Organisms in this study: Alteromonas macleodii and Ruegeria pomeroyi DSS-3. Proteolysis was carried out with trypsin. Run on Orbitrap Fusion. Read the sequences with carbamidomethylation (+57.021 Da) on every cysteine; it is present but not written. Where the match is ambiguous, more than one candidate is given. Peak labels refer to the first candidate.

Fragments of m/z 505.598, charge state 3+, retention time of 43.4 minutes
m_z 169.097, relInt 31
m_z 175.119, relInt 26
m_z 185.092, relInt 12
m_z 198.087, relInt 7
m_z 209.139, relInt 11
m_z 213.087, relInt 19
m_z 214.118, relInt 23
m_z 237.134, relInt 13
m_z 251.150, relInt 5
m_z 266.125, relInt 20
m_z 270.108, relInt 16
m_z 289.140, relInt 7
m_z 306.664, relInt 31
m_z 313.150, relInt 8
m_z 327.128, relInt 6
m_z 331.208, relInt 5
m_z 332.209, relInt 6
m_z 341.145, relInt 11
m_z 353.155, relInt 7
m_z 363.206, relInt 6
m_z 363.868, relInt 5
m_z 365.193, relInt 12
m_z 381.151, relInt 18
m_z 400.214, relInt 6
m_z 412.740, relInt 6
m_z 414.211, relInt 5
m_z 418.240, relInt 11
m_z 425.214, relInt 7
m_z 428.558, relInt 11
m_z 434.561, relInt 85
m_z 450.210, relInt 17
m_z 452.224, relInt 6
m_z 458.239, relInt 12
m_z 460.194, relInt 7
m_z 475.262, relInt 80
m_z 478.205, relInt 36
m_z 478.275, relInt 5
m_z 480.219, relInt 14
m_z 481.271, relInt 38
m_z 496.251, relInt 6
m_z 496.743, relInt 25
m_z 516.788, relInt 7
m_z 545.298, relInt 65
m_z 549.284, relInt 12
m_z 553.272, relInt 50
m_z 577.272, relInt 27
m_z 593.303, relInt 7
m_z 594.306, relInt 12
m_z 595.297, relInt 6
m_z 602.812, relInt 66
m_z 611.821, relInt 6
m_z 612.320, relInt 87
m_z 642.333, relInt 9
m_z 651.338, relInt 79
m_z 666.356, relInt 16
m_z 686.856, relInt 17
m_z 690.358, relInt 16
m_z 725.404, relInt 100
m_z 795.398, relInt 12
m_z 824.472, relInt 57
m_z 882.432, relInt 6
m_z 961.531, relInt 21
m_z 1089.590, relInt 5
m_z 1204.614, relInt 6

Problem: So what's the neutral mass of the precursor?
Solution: 1513.772 Da, i.e. (m/z − 1.00728) × 3.

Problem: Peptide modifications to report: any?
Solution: No reportable modification.

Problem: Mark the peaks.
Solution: 175.119 (y1 +R); 331.208 (y3 +GV); 418.240 (y4 +S); 475.262 (y5 +G); 612.320 (y6 +H); 306.664 (y6^2); 725.404 (y7 +L); 363.206 (y7^2); 824.472 (y8 +V); 412.740 (y8^2); 961.531 (y9 +H); 481.271 (y9^2); 516.788 (y10^2 +A); 1089.590 (y11 +G); 545.298 (y11^2); 1204.614 (y12 +D); 602.812 (y12^2); 651.338 (y13^2 +P); 434.561 (y13^3); 686.856 (y14^2 +A); 214.118 (b3 +AAA); 458.239 (y5-NH3); 594.306 (y6-H2O); 595.297 (y6-NH3); 642.333 (y13-H2O^2); 169.097 (int(AP)); 185.092 (int(PD-CO)); 209.139 (int(HV-CO)); 213.087 (int(PD)); 237.134 (int(HV)); 251.150 (int(LH)); 266.125 (int(GAH)); 270.108 (int(PDG)); 341.145 (int(APDG)); 365.193 (int(GAHV)); 381.151 (int(DGAH)); 478.205 (int(PDGAH)); 577.272 (int(PDGAHV))

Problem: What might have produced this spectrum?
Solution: AAAPDGAHVLHGSGVR (confidence 0.99)